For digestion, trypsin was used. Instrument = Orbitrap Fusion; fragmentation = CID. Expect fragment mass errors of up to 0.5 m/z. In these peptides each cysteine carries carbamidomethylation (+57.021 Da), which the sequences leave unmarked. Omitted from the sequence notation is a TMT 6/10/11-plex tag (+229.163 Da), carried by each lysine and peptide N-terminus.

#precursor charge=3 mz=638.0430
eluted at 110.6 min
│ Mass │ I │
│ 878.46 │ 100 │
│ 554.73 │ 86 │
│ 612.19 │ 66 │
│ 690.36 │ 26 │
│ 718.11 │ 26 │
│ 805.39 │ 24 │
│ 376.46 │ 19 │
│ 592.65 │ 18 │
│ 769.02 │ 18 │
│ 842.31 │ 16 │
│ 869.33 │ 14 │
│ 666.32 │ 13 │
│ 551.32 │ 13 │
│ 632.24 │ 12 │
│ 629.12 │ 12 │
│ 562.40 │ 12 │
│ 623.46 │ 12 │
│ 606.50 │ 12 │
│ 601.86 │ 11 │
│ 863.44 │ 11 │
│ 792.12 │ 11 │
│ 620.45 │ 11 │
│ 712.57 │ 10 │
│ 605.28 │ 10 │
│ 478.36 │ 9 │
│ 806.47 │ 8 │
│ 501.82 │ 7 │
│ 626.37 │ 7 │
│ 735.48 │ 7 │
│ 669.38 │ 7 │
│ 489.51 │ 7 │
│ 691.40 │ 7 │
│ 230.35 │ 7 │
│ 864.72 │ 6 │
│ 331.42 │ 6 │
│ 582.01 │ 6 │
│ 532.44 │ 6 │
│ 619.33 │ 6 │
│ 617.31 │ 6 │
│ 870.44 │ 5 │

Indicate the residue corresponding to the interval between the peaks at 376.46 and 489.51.
The spacing of 113.05 matches leucine or isoleucine (L/I), whose residue mass is 113.08.

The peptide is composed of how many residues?
It contains 10 residues.

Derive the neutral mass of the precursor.
By the relation M = (m/z − 1.00728) × 3, M is 1911.107 Da.

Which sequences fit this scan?
- TFPDDKNFLK (confidence 0.99)

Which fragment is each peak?
376.46 y1; 489.51 y2; 554.73 y5++; 612.19 y6++; 669.38 y7++; 718.11 y8++; 331.42 b1; 478.36 b2; 690.36 b4; 805.39 b5; 582.01 b6++; 712.57 b8++; 769.02 b9++; 632.24 prec-H2O+++; 691.40 b4 13C; 806.47 b5 13C

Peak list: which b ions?
b1, b2, b4, b5, b6, b8 and b9.